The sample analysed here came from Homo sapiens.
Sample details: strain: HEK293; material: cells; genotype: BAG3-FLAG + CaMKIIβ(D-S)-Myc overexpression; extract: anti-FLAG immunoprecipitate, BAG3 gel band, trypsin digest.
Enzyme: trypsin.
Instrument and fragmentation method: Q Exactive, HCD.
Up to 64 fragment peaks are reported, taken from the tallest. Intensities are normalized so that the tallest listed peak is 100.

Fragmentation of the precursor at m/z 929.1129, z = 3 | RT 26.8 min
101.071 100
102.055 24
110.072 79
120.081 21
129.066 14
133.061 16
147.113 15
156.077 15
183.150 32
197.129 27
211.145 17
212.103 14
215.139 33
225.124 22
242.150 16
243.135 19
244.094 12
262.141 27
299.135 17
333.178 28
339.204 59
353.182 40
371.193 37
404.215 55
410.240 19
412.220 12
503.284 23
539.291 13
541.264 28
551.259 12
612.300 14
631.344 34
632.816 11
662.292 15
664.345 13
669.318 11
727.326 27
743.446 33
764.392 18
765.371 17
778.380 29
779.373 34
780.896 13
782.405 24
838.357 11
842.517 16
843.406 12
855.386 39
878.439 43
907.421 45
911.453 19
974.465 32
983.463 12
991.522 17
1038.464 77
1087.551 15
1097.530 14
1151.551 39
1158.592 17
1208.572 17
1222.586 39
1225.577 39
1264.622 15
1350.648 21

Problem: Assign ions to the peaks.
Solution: y(1) +K (147.113) | y(2) +D (262.141) | y(3) +A (333.178) | y(4) +A (404.215) | y(5) +V (503.284) | y(7) +GA (631.344) | y(8) +M[+15.9949] (778.380) | y(9) +E (907.421) | y(10) +M (1038.464) | y(11) +I (1151.551) | y(12) +A (1222.586) | y(13) +Q (1350.648) | y(15)++ +PL (780.896) | b(2) +EL (243.135) | b(3) +Q (371.193) | b(6) +PSN (669.318) | b(7) +L (782.405) | b(8) +E (911.453) | b(11) +ADQ (1225.577) | y(10)-CH4SO (974.465) | y(11)-CH4SO (1087.551) | y(12)-CH4SO (1158.592) | b(2)-H2O (225.124) | b(3)-H2O (353.182) | b(7)-H2O (764.392) | a(1) (102.055) | a(2) (215.139) | internal GA (129.066) | internal PL-CO (183.150) | internal PL (211.145) | internal LQ (242.150) | internal DQ (244.094) | internal PSN (299.135) | internal LQP (339.204) | internal PLQA (410.240) | internal PSNL (412.220) | internal PSNLE (541.264) | internal PSNLEA (612.300) | immonium Q (101.071)

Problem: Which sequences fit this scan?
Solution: ELQPSNLEADQPLQAIMEM[+15.9949]GAVAADK - fairly high, 90%